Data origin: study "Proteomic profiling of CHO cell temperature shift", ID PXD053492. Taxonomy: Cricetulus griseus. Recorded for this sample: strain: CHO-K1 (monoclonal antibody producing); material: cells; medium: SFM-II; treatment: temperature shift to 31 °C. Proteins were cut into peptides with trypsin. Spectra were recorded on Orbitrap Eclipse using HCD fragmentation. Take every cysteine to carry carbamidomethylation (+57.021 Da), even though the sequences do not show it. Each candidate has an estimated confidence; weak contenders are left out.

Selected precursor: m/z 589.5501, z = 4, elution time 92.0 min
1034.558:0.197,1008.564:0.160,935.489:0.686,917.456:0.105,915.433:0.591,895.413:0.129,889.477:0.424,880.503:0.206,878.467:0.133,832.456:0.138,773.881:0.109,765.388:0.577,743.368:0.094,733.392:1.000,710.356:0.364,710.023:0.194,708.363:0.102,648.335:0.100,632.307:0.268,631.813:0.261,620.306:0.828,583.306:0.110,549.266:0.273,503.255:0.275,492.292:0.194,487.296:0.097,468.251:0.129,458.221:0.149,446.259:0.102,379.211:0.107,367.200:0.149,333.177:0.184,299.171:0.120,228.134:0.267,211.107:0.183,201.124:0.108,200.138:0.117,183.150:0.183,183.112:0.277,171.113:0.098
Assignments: 200.14: a2, 211.11: b2-NH3, 228.13: b2, 458.22: y8++, 503.26: y5, 583.31: PLKDE internal, 631.81: y11++, 632.31: y6, 710.02: y18+++, 710.36: y18+++ isotope, 889.48: b8-H2O, 895.41: y15++, 915.43: y8
First choice: LNPLKDEPWPLHPWEPGSSR
Conf.: probable
Molecular formula: C109H159N29O30
Monoisotopic mass: 2354.1808 Da
Precursor error: -4.0 ppm
Intensity explained: 34%
Taxon: Cricetulus griseus
Observed mass: 2354.171 Da